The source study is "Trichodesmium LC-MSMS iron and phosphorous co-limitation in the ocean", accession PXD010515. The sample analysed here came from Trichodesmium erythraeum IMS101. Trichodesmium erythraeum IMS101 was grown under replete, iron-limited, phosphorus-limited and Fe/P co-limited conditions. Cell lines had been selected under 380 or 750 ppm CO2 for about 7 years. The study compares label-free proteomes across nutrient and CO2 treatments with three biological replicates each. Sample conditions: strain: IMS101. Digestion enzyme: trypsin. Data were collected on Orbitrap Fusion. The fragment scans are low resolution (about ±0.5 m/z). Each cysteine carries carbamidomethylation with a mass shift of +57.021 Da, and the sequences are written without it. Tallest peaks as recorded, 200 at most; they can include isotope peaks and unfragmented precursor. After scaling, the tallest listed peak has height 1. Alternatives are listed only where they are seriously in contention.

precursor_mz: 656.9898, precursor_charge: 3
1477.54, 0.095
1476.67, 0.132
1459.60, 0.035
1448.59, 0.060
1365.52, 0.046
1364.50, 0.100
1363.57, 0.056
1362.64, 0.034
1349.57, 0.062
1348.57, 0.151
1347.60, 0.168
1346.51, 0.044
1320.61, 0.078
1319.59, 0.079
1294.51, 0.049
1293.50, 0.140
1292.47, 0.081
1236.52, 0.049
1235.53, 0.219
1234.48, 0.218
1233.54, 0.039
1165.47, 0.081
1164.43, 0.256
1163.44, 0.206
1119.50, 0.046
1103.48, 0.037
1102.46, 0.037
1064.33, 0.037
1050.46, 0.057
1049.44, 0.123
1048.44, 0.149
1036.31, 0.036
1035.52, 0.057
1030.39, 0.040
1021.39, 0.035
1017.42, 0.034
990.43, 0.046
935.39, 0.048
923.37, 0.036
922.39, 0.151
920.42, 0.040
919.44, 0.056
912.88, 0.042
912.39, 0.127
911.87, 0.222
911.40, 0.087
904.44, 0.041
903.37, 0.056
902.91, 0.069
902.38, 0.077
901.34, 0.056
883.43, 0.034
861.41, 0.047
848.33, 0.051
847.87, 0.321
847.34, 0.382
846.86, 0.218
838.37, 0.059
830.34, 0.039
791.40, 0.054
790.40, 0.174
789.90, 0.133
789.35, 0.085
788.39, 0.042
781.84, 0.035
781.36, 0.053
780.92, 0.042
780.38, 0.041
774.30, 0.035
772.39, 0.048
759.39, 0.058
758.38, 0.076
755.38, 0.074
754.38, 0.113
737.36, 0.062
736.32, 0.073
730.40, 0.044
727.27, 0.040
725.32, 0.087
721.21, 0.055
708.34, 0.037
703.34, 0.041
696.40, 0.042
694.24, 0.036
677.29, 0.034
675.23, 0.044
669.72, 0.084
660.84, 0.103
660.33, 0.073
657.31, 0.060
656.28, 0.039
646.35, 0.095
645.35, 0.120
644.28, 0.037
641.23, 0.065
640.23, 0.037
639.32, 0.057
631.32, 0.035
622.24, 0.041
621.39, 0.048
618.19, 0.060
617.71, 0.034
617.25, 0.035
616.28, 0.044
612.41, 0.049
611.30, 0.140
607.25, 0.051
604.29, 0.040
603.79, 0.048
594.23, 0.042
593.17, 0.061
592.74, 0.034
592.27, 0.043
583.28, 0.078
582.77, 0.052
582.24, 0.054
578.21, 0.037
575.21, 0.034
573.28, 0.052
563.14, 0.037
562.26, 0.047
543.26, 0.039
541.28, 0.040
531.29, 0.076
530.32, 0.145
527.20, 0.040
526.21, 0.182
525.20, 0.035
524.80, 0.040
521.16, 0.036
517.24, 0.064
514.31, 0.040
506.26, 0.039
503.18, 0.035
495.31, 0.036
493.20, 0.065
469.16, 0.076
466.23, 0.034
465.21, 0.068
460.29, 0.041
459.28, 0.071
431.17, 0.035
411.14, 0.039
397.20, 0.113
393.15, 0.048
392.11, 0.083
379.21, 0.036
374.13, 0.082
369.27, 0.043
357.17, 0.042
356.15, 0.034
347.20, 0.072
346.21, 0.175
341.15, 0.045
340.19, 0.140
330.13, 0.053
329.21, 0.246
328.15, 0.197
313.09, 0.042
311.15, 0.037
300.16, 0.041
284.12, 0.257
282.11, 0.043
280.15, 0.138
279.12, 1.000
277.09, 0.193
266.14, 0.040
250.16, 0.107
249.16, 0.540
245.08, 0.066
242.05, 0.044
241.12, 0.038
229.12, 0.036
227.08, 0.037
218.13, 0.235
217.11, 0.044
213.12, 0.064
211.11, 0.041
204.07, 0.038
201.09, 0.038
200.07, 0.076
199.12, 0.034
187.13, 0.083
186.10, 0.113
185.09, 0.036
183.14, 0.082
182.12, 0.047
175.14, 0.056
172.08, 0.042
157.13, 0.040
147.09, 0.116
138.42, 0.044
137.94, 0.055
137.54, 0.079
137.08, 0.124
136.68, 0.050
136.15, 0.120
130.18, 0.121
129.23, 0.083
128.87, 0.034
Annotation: y1 (147.09); y2 (218.13); y3 (346.21); y4 (459.28); y5 (530.32); y6 (645.35); y7 (758.38); y9++ (526.21); y11++ (660.84); y12++ (725.32); y13++ (789.90); y14++ (847.34); y15++ (911.40); b2 (277.09); b3 (392.11); b4 (521.16); b7 (919.44); b8 (1048.44); b15++ (912.39); y3-H2O (328.15); y3-NH3 (329.21); b3-H2O (374.13); b4-H2O (503.18); a2 (249.16); Y immonium (136.15); b7 isotope (920.42); b8 isotope (1049.44)
Plausible peptides:
1) FEDEEIREYLDAIQAK [99%]
Modified residues: none | Molecular formula: C87H133N21O31 | Calculated mass: 1967.9476 Da | Backbone bonds with an ion: 14 of 15 | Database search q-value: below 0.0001 | From protein: Carbamoyltransferase (Tery_1703, Q114V6) | Precursor neutral mass: 1967.948 Da | Order not shown by the fragments: I6-R7